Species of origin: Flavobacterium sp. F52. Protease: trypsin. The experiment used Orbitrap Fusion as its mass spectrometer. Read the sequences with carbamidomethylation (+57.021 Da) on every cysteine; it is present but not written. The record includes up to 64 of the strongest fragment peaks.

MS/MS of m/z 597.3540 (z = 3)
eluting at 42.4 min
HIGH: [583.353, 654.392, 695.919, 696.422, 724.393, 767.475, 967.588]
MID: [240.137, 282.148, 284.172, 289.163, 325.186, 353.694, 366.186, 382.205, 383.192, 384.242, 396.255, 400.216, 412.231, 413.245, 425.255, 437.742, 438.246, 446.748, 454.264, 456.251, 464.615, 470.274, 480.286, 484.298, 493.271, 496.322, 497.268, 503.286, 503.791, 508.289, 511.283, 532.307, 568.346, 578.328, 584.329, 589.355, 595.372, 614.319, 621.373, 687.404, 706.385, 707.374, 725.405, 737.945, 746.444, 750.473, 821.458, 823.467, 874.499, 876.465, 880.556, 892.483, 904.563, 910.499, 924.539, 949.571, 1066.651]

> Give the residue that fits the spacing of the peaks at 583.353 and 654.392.
The gap is 71.039, which matches alanine (A), residue mass 71.037.

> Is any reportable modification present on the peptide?
No.

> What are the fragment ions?
ion	m/z
y2	284.172
y4	496.322
y5	583.353
y6	654.392
y7	767.475
y7++	384.242
y8	880.556
y9	967.588
y9++	484.298
y10	1066.651
y13++	695.919
y14++	746.444
b4	400.216
b5	497.268
b7	724.393
b8	823.467
b9	910.499
y9-H2O	949.571
y11-NH3++	589.355
y13-NH3++	687.404
b3-NH3	282.148
b4-H2O	382.205
b4-NH3	383.192
b6-H2O	578.328
b7-H2O	706.385
b7-NH3	707.374
b9-H2O	892.483
int. PVQ	325.186
int. PVQVS	511.283
y13++ isotope	696.422

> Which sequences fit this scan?
QGLTPVQVSILASIVHK 99%

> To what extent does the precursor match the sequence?
The calculated m/z comes out at 597.3560, for an error of -3.3 ppm.

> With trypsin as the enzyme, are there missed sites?
Zero missed sites.

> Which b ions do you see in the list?
b4, b5, b7, b8 and b9.

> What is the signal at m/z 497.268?
At m/z 497.268 the ion is b5, which denotes the first 5 residues (QGLTP), charge 1+.